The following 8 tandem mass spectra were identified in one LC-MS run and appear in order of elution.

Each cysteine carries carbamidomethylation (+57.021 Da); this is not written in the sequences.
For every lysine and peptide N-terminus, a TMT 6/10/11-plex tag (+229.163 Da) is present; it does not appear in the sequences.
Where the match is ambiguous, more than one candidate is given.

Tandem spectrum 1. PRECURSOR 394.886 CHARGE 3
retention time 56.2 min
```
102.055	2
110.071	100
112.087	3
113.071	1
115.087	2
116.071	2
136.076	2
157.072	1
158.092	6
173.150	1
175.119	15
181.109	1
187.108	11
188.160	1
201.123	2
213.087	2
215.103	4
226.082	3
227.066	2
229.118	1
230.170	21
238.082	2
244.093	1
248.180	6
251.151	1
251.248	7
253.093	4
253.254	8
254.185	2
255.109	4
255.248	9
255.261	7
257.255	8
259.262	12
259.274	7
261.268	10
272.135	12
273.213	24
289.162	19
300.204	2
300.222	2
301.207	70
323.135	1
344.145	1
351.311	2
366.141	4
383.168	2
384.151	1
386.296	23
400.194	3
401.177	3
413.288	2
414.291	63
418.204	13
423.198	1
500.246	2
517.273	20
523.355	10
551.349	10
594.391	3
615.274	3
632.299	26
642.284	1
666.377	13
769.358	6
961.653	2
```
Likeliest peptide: ALHDVENR (90%)
Elemental formula: C47[13C]4H84N15[15N]O16; Calculated monoisotopic mass: 1181.6356 Da
Annotated peaks:
m/z 175.119: y1
m/z 289.162: y2
m/z 418.204: y3
m/z 517.273: y4
m/z 632.299: y5
m/z 769.358: y6
m/z 301.207: b1
m/z 414.291: b2
m/z 551.349: b3
m/z 666.377: b4
m/z 158.092: y1-NH3
m/z 272.135: y2-NH3
m/z 400.194: y3-H2O
m/z 401.177: y3-NH3
m/z 500.246: y4-NH3
m/z 615.274: y5-NH3
m/z 273.213: a1
m/z 386.296: a2
m/z 523.355: a3
m/z 187.108: int. DV-CO
m/z 201.123: int. VE-CO
m/z 215.103: int. DV
m/z 226.082: int. EN-H2O
m/z 229.118: int. VE
m/z 244.093: int. EN
m/z 251.151: int. LH
m/z 253.093: int. HD
m/z 344.145: int. DVE
m/z 102.055: immonium E
m/z 110.071: immonium H
m/z 112.087: immonium R-NH3
m/z 230.170: whole tag

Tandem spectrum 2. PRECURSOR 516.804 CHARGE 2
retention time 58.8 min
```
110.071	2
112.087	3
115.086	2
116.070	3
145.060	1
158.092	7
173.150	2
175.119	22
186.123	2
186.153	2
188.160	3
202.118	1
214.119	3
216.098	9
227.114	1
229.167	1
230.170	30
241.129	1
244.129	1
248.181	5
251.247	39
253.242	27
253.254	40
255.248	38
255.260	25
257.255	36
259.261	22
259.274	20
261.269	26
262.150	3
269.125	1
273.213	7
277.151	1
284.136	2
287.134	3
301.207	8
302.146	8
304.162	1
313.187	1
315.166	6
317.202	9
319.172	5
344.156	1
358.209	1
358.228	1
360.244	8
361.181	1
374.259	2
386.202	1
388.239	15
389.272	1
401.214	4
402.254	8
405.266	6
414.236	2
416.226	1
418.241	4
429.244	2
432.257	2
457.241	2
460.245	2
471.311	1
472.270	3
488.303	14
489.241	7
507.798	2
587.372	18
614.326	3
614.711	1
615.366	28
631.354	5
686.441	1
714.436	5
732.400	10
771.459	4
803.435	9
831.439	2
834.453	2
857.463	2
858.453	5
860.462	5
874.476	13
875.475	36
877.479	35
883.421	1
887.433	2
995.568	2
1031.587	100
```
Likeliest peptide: ATNVVGSR (90%)
Elemental formula: C40[13C]4H78N13[15N]O14; Calculated monoisotopic mass: 1031.5926 Da
Annotated peaks:
m/z 175.119: y1
m/z 262.150: y2
m/z 319.172: y3
m/z 418.241: y4
m/z 631.354: y6
m/z 732.400: y7
m/z 301.207: b1
m/z 402.254: b2
m/z 615.366: b4
m/z 714.436: b5
m/z 771.459: b6
m/z 158.092: y1-NH3
m/z 302.146: y3-NH3
m/z 401.214: y4-NH3
m/z 614.326: y6-NH3
m/z 273.213: a1
m/z 374.259: a2
m/z 488.303: a3
m/z 587.372: a4
m/z 686.441: a5
m/z 507.798: precursor-H2O(2+)
m/z 112.087: immonium R-NH3
m/z 230.170: whole tag

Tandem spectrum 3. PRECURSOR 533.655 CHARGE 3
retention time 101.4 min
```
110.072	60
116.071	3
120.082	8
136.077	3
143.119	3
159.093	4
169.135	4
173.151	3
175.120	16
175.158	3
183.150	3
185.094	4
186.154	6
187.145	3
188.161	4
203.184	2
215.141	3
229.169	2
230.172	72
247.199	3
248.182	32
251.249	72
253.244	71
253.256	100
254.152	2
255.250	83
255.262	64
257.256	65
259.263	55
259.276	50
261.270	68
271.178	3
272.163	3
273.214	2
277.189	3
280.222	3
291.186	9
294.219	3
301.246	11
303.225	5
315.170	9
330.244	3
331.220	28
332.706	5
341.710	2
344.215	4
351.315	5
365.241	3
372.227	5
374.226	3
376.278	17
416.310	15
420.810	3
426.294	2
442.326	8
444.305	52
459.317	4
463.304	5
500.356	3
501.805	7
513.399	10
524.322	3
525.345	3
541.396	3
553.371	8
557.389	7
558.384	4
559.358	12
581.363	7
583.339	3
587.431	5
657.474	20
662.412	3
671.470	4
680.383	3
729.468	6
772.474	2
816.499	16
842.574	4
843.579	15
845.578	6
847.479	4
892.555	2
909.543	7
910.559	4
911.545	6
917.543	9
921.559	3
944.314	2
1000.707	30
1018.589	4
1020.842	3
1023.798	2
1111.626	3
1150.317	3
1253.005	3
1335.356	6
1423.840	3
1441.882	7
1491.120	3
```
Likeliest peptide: TLHTTSGLGLTLR (99%)
Elemental formula: C67[13C]4H124N19[15N]O21; Calculated monoisotopic mass: 1597.9354 Da
Annotated peaks:
m/z 175.120: y1
m/z 559.358: y5
m/z 729.468: y7
m/z 816.499: y8
m/z 917.543: y9
m/z 1018.589: y10
m/z 331.220: b1
m/z 444.305: b2
m/z 581.363: b3
m/z 291.186: b3(2+)
m/z 341.710: b4(2+)
m/z 271.178: y2-NH3
m/z 372.227: y3-NH3
m/z 426.294: b2-H2O
m/z 332.706: b4-H2O(2+)
m/z 303.225: a1
m/z 416.310: a2
m/z 553.371: a3
m/z 110.072: immonium H
m/z 230.172: whole tag

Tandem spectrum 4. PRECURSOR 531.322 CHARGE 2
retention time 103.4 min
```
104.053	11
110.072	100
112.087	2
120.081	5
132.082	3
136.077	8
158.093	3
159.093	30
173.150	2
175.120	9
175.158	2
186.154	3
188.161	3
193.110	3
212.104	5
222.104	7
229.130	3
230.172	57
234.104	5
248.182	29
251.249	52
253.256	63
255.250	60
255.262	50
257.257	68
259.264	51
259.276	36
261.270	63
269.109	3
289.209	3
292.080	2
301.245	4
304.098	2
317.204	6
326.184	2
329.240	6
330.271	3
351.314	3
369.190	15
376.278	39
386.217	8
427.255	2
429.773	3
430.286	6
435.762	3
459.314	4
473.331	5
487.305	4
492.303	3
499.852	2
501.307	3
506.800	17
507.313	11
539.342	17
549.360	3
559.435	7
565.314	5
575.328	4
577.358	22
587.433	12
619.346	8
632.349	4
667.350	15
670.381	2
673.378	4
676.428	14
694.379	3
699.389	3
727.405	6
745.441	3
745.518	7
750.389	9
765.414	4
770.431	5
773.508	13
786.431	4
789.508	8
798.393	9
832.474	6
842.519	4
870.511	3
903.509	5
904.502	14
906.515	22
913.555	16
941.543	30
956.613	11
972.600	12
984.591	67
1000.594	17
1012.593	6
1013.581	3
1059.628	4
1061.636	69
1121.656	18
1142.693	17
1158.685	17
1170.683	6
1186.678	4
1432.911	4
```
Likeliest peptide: SLFVPGGR (90%)
Elemental formula: C46[13C]4H81N12[15N]O12; Calculated monoisotopic mass: 1060.6232 Da
Annotated peaks:
m/z 175.120: y1
m/z 386.217: y4
m/z 632.349: y6
m/z 745.441: y7
m/z 317.204: b1
m/z 430.286: b2
m/z 577.358: b3
m/z 676.428: b4
m/z 158.093: y1-NH3
m/z 369.190: y4-NH3
m/z 289.209: a1
m/z 549.360: a3
m/z 1061.636: precursor
m/z 112.087: immonium R-NH3
m/z 120.081: immonium F
m/z 230.172: whole tag

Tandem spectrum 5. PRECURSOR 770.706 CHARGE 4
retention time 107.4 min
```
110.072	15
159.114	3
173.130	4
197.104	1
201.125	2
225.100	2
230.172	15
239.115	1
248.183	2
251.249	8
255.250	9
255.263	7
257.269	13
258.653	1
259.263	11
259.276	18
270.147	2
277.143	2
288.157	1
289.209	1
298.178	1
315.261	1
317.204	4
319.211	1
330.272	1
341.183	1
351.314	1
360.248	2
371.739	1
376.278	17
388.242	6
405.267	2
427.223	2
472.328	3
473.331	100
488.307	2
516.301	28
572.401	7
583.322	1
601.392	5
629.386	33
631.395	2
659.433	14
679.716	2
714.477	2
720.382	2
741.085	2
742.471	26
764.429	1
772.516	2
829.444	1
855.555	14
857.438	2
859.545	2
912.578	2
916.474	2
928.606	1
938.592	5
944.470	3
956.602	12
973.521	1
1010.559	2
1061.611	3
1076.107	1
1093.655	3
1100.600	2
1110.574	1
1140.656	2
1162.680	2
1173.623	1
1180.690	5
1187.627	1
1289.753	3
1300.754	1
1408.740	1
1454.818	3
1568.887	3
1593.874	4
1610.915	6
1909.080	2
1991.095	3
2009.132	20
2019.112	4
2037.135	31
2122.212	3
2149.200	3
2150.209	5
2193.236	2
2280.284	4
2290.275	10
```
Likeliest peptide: SAQILLTHSHHRPLSEIASISVPK (99%)
Elemental formula: C132[13C]8H233N37[15N]2O38; Calculated monoisotopic mass: 3078.7708 Da
Annotated peaks:
m/z 376.278: y1
m/z 473.331: y2
m/z 572.401: y3
m/z 659.433: y4
m/z 772.516: y5
m/z 859.545: y6
m/z 317.204: b1
m/z 388.242: b2
m/z 516.301: b3
m/z 629.386: b4
m/z 742.471: b5
m/z 855.555: b6
m/z 956.602: b7
m/z 1093.655: b8
m/z 1180.690: b9
m/z 1454.818: b11
m/z 1610.915: b12
m/z 2037.135: b16
m/z 679.716: b16(3+)
m/z 2150.209: b17
m/z 741.085: b18(3+)
m/z 912.578: y7-H2O
m/z 938.592: b7-H2O
m/z 1162.680: b9-H2O
m/z 2019.112: b16-H2O
m/z 1010.559: b16-NH3(2+)
m/z 2290.275: b19-H2O
m/z 289.209: a1
m/z 360.248: a2
m/z 488.307: a3
m/z 601.392: a4
m/z 714.477: a5
m/z 928.606: a7
m/z 2009.132: a16
m/z 2122.212: a17
m/z 173.130: int. LS-CO
m/z 197.104: int. HS-CO
m/z 201.125: int. LS
m/z 225.100: int. HS
m/z 239.115: int. TH
m/z 270.147: int. SIS-H2O
m/z 288.157: int. SIS
m/z 298.178: int. PLS
m/z 427.223: int. PLSE
m/z 110.072: immonium H
m/z 230.172: whole tag

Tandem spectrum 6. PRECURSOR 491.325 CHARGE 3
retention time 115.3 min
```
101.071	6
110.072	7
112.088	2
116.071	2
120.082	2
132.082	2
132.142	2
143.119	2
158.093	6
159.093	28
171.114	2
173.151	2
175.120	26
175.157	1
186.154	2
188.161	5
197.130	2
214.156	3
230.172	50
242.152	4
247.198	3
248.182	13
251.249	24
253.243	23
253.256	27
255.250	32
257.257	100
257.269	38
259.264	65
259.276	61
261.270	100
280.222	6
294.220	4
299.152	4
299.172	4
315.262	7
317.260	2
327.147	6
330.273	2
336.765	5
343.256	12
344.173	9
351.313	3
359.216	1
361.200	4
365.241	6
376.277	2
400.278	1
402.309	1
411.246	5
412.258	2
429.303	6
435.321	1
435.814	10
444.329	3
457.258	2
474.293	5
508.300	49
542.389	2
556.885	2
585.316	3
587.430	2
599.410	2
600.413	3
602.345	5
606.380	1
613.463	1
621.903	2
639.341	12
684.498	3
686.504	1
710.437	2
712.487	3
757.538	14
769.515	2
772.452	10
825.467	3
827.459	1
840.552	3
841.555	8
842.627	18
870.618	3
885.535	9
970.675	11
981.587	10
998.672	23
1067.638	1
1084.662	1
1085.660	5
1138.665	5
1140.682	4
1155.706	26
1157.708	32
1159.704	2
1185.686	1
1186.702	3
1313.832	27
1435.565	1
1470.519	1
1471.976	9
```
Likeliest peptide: KLGIQIWR (90%)
Elemental formula: C64[13C]8H120N16[15N]2O14; Calculated monoisotopic mass: 1470.9440 Da
Annotated peaks:
m/z 175.120: y1
m/z 361.200: y2
m/z 602.345: y4
m/z 772.452: y6
m/z 885.535: y7
m/z 587.430: b1
m/z 294.220: b1(2+)
m/z 757.538: b3
m/z 870.618: b4
m/z 435.814: b4(2+)
m/z 158.093: y1-NH3
m/z 344.173: y2-NH3
m/z 457.258: y3-NH3
m/z 585.316: y4-NH3
m/z 842.627: a4
m/z 101.071: immonium Q
m/z 112.088: immonium R-NH3
m/z 159.093: immonium W
m/z 230.172: whole tag

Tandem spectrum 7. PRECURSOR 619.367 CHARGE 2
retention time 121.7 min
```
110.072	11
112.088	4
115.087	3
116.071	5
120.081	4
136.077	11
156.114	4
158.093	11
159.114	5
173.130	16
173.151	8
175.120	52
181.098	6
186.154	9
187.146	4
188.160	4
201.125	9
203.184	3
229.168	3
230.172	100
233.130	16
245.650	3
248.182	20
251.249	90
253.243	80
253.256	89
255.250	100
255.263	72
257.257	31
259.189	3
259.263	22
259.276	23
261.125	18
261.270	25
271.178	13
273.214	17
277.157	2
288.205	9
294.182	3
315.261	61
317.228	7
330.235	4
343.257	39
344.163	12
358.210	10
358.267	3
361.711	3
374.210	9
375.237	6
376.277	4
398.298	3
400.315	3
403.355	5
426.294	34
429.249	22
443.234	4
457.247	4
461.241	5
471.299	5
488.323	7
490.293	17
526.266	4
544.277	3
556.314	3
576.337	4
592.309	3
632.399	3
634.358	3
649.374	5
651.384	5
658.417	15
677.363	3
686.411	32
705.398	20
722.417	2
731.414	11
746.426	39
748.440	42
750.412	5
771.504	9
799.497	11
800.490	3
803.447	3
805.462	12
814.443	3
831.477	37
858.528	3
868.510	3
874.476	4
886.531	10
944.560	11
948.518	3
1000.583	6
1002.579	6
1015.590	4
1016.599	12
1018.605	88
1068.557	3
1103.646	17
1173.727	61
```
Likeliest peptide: LM[Oxidation]PYLSIR (99%)
Elemental formula: C54[13C]4H97N12[15N]O14S; Calculated monoisotopic mass: 1236.7103 Da
Annotated peaks:
m/z 175.120: y1
m/z 288.205: y2
m/z 375.237: y3
m/z 488.323: y4
m/z 651.384: y5
m/z 748.440: y6
m/z 343.257: b1
m/z 490.293: b2
m/z 750.412: b4
m/z 158.093: y1-NH3
m/z 271.178: y2-NH3
m/z 358.210: y3-NH3
m/z 471.299: y4-NH3
m/z 634.358: y5-NH3
m/z 731.414: y6-NH3
m/z 831.477: y7-CH4SO
m/z 426.294: b2-CH4SO
m/z 686.411: b4-CH4SO
m/z 799.497: b5-CH4SO
m/z 886.531: b6-CH4SO
m/z 315.261: a1
m/z 722.417: a4
m/z 112.088: immonium R-NH3
m/z 136.077: immonium Y
m/z 230.172: whole tag

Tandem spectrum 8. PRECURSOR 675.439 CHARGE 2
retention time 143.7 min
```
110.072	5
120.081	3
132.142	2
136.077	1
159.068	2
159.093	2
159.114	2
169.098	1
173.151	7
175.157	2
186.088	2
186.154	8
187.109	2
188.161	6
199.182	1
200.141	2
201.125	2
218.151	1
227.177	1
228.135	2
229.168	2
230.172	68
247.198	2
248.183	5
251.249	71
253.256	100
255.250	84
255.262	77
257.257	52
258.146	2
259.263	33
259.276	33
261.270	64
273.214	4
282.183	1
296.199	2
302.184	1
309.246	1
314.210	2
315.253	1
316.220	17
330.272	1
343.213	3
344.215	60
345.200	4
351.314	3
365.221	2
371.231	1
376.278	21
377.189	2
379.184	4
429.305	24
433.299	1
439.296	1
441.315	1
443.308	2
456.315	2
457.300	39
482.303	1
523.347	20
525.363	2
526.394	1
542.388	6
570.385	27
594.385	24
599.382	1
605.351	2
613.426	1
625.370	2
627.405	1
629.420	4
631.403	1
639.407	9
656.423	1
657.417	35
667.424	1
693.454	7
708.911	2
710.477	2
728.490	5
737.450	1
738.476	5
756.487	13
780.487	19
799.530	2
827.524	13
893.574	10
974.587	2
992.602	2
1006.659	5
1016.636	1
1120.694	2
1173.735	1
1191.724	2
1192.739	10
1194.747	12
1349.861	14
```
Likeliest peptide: NLLSVAFK (90%)
Elemental formula: C58[13C]8H110N12[15N]2O15; Calculated monoisotopic mass: 1348.8484 Da
Annotated peaks:
m/z 376.278: y1
m/z 523.347: y2
m/z 594.385: y3
m/z 693.454: y4
m/z 780.487: y5
m/z 893.574: y6
m/z 1006.659: y7
m/z 344.215: b1
m/z 457.300: b2
m/z 570.385: b3
m/z 657.417: b4
m/z 756.487: b5
m/z 827.524: b6
m/z 974.587: b7
m/z 639.407: b4-H2O
m/z 738.476: b5-H2O
m/z 316.220: a1
m/z 429.305: a2
m/z 542.388: a3
m/z 629.420: a4
m/z 728.490: a5
m/z 799.530: a6
m/z 1349.861: precursor
m/z 258.146: int. SVA
m/z 296.199: int. LLS-H2O
m/z 314.210: int. LLS
m/z 371.231: int. LSVA
m/z 120.081: immonium F
m/z 230.172: whole tag

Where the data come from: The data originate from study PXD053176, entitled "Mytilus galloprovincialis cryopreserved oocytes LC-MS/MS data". The sample was obtained from Mytilus galloprovincialis. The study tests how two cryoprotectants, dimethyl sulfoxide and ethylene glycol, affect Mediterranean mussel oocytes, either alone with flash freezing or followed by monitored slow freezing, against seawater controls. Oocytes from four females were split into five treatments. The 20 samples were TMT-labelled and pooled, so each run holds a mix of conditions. Experimental condition: material: oocytes; multiplexed conditions: seawater control, DMSO 1.5 M, ethylene glycol 1.5 M, each cryoprotectant with flash freezing or monitored slow freezing; fraction: 8. Peptides were generated by digestion with trypsin. Tandem mass spectra were obtained on LTQ Orbitrap Elite.